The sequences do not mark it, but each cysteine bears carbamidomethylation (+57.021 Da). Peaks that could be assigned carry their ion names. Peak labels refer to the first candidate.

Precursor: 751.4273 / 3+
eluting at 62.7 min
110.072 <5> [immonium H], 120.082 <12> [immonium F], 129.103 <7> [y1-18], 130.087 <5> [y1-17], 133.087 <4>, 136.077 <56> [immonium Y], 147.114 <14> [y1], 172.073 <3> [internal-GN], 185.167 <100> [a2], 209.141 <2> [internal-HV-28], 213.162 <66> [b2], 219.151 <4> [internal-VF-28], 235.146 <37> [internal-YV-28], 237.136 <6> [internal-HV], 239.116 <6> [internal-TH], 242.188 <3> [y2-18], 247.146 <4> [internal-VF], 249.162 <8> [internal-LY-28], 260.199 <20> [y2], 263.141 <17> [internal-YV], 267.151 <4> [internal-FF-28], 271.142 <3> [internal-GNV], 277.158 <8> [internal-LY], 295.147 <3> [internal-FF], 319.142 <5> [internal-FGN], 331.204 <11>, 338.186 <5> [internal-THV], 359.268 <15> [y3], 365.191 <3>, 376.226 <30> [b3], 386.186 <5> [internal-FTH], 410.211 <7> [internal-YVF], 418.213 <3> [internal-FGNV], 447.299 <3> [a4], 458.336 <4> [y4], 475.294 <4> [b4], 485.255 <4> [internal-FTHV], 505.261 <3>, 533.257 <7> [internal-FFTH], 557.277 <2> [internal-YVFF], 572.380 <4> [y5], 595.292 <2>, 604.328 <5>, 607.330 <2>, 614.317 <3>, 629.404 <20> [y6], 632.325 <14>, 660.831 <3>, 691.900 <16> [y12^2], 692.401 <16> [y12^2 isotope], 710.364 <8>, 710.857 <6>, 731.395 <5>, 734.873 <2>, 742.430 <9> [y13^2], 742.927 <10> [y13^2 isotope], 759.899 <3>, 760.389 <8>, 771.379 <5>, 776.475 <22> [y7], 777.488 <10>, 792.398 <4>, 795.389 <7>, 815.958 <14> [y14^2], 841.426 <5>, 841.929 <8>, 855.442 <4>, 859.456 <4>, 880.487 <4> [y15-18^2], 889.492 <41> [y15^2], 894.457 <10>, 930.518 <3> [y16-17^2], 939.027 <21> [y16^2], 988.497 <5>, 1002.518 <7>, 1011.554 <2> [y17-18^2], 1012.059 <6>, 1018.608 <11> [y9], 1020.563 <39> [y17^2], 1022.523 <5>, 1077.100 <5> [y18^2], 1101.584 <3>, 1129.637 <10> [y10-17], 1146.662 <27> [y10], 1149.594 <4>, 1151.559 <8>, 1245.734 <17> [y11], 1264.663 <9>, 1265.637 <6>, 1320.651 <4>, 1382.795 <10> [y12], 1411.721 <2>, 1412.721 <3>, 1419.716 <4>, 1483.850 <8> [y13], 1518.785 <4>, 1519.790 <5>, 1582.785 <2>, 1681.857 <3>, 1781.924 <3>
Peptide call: VLYVFFTHVQELFGNVVLK (99%)
Mods: none | Molecular formula: C111H166N24O26 | Calculated monoisotopic mass: 2251.2405 Da | Bonds covered: 17 of 18 | From protein: RalA-binding protein 1 (RALBP1, Q15311) | Protein positions: 356-374 | Organism: Homo sapiens | Order taken from the database: E11-L12

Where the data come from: The specimen is from Homo sapiens. Proteolysis: trypsin. Which fragmentation method? HCD.